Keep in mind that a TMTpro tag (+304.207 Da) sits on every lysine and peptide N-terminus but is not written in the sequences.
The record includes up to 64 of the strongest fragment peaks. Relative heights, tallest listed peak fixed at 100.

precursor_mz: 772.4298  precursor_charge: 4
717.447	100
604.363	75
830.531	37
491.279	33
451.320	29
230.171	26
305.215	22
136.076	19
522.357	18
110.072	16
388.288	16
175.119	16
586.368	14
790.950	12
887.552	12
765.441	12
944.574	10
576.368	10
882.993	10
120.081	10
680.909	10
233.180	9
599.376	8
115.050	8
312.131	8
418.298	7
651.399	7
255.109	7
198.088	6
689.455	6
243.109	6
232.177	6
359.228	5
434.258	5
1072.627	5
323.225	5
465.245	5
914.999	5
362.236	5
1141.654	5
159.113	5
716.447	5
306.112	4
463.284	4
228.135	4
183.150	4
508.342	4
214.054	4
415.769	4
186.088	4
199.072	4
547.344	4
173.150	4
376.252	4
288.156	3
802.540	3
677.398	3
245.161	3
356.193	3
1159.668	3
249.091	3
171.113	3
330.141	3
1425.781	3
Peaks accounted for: 115.050 is int(GG), 136.076 is immonium Y, 171.113 is int(IG), 186.088 is int(GQ), 228.135 is int(IGG), 243.109 is int(GGQ), 249.091 is int(TM(+15.99)), 288.156 is int(SVT), 305.215 is tag ion, 306.112 is int(TM(+15.99)G), 330.141 is int(GGQS), 356.193 is int(IGGQ), 362.236 is b1, 451.320 is y1, 463.284 is a2, 491.279 is b2, 522.357 is y2, 576.368 is a3, 599.376 is y5++, 604.363 is b3, 651.399 is y3, 680.909 is y6++, 689.455 is a4, 717.447 is b4, 765.441 is y4, 790.950 is y8++, 802.540 is a5, 830.531 is b5, 882.993 is y10-CH4SO++, 887.552 is b6, 914.999 is y10++, 944.574 is b7, 1072.627 is b8, 1141.654 is b9-H2O, 1159.668 is b9
Proposed sequence: GEILIGGQSVTM(+15.99)GYYKNEAK, 0.99
Molecular formula: C119[13C]21H227N27[15N]6O41S
Explained intensity: 71%
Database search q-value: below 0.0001
Protein match: Fatty acid CoA ligase Acsl3 (ACSL3, O95573)
Protein's organism: Homo sapiens
Measured neutral mass: 3085.690 Da
Order taken from the database: T11-M12, G13-Y14

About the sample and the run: Organism(s): Homo sapiens. Sample details: strain: LNCaP; material: nuclear lysate. Digestion enzyme: trypsin. Fragmentation: HCD; instrument: Orbitrap Exploris 480.